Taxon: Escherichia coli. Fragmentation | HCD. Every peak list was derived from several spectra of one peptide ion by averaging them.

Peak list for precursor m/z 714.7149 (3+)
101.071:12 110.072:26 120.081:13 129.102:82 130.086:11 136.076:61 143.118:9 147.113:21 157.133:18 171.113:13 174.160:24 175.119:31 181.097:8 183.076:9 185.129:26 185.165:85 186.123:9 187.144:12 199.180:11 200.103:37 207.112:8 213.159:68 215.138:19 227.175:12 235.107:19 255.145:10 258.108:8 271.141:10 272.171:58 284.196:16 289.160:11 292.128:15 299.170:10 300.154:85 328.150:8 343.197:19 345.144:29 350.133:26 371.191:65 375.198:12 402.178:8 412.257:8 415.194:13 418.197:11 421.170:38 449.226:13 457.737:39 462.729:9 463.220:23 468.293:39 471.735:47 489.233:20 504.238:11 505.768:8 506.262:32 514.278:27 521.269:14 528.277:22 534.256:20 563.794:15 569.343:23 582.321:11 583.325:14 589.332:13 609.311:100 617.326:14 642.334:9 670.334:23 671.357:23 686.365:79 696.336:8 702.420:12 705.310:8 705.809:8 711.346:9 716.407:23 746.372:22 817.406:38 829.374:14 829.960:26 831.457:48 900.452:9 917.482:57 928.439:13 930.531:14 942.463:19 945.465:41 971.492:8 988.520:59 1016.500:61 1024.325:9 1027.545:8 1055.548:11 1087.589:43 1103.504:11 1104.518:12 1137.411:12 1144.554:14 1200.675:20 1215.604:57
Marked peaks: y1 175.12, y2 272.17, y3^2 186.12, y4 468.29, y5 569.34, y6 716.41, y8 917.48, y9 988.52, y10 1087.59, y11 1200.68, b7 829.37, b7^2 415.19, b8 942.46, b8^2 471.74, b9 1055.55, b9^2 528.28, y2-NH3 255.15, y8-NH3 900.45, y9-NH3 971.49, b8-H2O^2 462.73, b8-NH3^2 463.22, a9 1027.55, IVA internal 284.20, imm. F 120.08
Assignment: RDKEGNEIIVASNFTPVPR, probability 0.99
Formula: C93H152N28O30
Monoisotopic mass: 2141.1229 Da
Matched intensity: 24%
Bond coverage: 11 of 18
From protein: 1,4-alpha-glucan branching enzyme GlgB (glgB, P07762)
Location: 644-662
Protein's organism: Escherichia coli
Order not fixed by the main ion series: R1-E7, S12-N13